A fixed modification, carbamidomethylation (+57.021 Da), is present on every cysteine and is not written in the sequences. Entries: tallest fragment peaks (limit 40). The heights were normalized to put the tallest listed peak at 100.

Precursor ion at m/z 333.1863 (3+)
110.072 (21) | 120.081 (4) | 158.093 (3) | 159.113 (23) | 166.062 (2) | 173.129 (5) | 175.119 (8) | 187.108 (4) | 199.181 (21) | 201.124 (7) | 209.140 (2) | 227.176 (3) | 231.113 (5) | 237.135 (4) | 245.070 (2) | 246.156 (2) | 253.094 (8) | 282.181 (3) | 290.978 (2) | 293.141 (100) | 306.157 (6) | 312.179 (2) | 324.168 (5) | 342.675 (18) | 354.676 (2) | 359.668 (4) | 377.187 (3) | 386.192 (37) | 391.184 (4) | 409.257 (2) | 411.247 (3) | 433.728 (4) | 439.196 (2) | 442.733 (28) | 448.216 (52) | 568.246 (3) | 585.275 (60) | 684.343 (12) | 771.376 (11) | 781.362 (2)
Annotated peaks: 110.072 = H immonium | 158.093 = y1-NH3 | 159.113 = internal SV-CO | 173.129 = internal LS-CO | 175.119 = y1 | 187.108 = internal SV | 199.181 = a2 | 201.124 = internal LS | 209.140 = internal VH-CO | 227.176 = b2 | 237.135 = internal VH | 246.156 = y2 | 253.094 = internal HD | 293.141 = y5++ | 306.157 = internal SVH-H2O | 324.168 = internal SVH | 342.675 = y6++ | 377.187 = y7-H2O++ | 386.192 = y7++ | 433.728 = y8-H2O++ | 439.196 = internal SVHD | 442.733 = y8++ | 448.216 = y4 | 568.246 = y5-NH3 | 585.275 = y5 | 684.343 = y6 | 771.376 = y7
Rank 1: ILSVHDSAR
Match probability: 99%
PTMs: none
Elemental formula: C42H72N14O14
Bond coverage: 7 of 8
Protein: Dual specificity protein phosphatase 22 (DUSP22, Q9NRW4)
Position in protein: 34-42
Residues the ladder does not order: D6-S7

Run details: The sample under study is from Homo sapiens. Fragmented using HCD.